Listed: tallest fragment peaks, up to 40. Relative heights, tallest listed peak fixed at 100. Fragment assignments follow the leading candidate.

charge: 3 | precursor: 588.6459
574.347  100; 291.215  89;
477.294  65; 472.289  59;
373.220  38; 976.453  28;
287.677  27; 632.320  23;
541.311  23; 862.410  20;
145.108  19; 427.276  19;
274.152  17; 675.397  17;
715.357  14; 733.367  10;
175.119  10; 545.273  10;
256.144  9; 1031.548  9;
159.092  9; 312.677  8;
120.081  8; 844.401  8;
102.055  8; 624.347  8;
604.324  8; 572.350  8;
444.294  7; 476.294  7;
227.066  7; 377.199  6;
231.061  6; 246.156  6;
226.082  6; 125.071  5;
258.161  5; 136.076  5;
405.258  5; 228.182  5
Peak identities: y1 +K[+144.1021] = 291.215, y2 +W = 477.294, y3 +P = 574.347, y3^2+ = 287.677, y4 +T = 675.397, b1 +[+144.1021]-E = 274.152, b2 +V = 373.220, b3 +V = 472.289, b4 +C[+57.0215] = 632.320, b5 +T = 733.367, b6 +E = 862.410, b7 +N = 976.453, b5-18 = 715.357, b6-18 = 844.401, a1 = 246.156, a3 = 444.294, a4 = 604.324, E immonium = 102.055, W immonium = 159.092, intact tag = 145.108
Candidate peptides:
1. [+144.1021]-EVVC[+57.0215]TENLTPWK[+144.1021] 0.99
Modified residues: an iTRAQ 4-plex tag on the N-terminus, carbamidomethylation on C4 and an iTRAQ 4-plex tag on K12; Mass error: -0.5 ppm; Intensity explained: 77%; Cleavages seen: 11 of 11; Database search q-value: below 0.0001; Source protein: GPI-anchor transamidase component PIGT (Pigt, Q8BXQ2); Residues: 183-194; Protein's organism: Mus musculus; Measured neutral mass: 1762.916 Da; Residues whose order the peaks leave open: none

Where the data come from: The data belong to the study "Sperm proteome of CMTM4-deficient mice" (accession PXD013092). Species: Mus musculus. Conditions of this sample: material: sperm; itraq mix: Cmtm4 knockout and wild type. Cleavage enzyme: trypsin. The mass spectrometer used for acquisition was Q Exactive.